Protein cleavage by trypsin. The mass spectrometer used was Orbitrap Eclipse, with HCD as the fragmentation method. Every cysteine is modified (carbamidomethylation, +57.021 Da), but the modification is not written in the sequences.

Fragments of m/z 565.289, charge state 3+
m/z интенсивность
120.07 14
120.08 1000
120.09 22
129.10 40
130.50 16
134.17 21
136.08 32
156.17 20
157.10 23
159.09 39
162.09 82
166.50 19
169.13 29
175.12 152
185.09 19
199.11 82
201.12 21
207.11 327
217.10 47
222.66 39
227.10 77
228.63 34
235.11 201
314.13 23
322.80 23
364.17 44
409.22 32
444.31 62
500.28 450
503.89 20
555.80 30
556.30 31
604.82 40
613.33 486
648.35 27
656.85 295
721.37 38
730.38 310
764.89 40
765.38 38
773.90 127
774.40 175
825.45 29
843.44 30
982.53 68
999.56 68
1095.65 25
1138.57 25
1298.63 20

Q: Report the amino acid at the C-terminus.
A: R = arginine.

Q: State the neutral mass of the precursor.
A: Neutral mass = 3 × (m/z − 1.00728) = 1692.845 Da.

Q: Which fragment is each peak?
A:
175.12  y1
444.31  y3
222.66  y3++
999.56  y8
500.28  y8++
613.33  y10++
656.85  y11++
730.38  y12++
773.90  y13++
235.11  b2
982.53  y8-NH3
555.80  y9-H2O++
604.82  y10-NH3++
721.37  y12-H2O++
764.89  y13-H2O++
765.38  y13-NH3++
217.10  b2-H2O
364.17  b3-H2O
207.11  a2
157.10  SP-CO internal
185.09  SP internal
199.11  PT internal
227.10  PE internal
314.13  SPE internal
120.08  imm F
774.40  y13++ 13C

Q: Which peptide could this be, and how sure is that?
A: FSFSPEPTLEDIRR (prob. 99%)